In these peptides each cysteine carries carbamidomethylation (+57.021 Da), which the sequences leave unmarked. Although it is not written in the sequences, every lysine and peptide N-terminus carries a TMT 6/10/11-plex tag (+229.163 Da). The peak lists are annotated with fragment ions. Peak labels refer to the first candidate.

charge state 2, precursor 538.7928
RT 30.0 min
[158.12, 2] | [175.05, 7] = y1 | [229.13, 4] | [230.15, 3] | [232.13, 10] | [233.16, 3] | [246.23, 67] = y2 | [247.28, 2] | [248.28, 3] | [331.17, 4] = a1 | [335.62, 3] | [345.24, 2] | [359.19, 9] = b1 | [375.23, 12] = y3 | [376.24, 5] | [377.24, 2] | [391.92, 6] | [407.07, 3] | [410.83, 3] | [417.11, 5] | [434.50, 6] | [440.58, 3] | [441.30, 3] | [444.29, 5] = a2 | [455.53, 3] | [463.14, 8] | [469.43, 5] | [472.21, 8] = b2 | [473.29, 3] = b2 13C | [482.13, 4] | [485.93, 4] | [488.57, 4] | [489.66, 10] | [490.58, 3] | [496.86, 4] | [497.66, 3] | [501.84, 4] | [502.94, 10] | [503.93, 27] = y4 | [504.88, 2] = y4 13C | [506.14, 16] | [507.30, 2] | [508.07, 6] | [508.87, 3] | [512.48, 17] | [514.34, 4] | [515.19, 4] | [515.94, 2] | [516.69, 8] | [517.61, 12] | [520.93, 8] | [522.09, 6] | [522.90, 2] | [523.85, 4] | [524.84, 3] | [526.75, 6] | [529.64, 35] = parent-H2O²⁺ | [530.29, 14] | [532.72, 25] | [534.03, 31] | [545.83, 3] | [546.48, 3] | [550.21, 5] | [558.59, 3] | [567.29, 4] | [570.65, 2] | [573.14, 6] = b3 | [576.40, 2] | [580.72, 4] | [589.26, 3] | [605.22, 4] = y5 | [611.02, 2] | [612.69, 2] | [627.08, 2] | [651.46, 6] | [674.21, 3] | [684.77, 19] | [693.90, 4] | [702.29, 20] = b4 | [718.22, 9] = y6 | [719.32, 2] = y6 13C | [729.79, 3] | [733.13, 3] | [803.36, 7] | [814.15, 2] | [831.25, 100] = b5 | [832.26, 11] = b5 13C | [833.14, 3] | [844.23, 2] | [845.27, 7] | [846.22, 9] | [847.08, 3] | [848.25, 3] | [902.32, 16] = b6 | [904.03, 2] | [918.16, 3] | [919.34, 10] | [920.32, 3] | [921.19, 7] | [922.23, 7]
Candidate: EITEEAR (85%) / ELTEEAR (15%)
Elemental formula: C42[13C]4H78N11[15N]O17; Precursor mass error: -0.2 ppm; Matched intensity: 44%; Backbone bonds with an ion: 6 of 6

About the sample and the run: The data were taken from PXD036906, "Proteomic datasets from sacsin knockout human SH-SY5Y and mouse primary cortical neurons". Biological source: Mus musculus. Protein digestion was performed with trypsin. The fragmentation method was CID. Expect fragment mass errors of up to 0.5 m/z.